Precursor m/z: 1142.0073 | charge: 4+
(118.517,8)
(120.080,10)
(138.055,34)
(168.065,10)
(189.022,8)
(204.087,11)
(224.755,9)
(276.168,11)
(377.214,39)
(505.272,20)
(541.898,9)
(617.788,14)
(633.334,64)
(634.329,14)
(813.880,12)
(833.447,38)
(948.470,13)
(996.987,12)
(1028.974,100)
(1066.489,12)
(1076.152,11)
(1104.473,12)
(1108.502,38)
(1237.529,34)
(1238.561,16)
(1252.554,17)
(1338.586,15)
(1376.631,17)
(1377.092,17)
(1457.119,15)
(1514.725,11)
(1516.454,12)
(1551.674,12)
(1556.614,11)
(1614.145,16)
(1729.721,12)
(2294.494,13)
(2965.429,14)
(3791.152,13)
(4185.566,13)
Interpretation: DIEQHSAGVESVFNIC[Carbamidomethyl]DVLLHDSDAC[Carbamidomethyl]ANETEC[Carbamidomethyl]DSIQQTTR with an M+1 precursor
Estimated confidence: 0.85
Modified residues: carbamidomethylation on C16, carbamidomethylation on C26 and carbamidomethylation on C32
Molecular formula: C185H291N55O74S3
Calculated mass: 4562.9861 Da
Explained intensity: 45%
Bonds covered: 12 of 39
Protein: Nesprin-2 (SYNE2, Q8WXH0)
Neutral mass: 4564.000 Da (M+1 peak)
Residues the ladder does not order: D1-E10, S11-I15, C16-A25, C26-E29, S34-I35, T39-R40
Assignments: 633.334 -> y5; 377.214 -> y3; 1108.502 -> y9; 833.447 -> y7; 1237.529 -> y10; 505.272 -> y4; 1376.631 -> b25 2+; 1338.586 -> y11; 617.788 -> b12-H2O 2+; 948.470 -> y8; 813.880 -> b15 2+; 1066.489 -> b10; 1076.152 -> b29 3+; 276.168 -> y2; 120.080 -> immonium F

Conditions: The sample was sourced from Homo sapiens. Sample details: fraction: 06. Proteins were subjected to digestion with trypsin. Fragmented using HCD.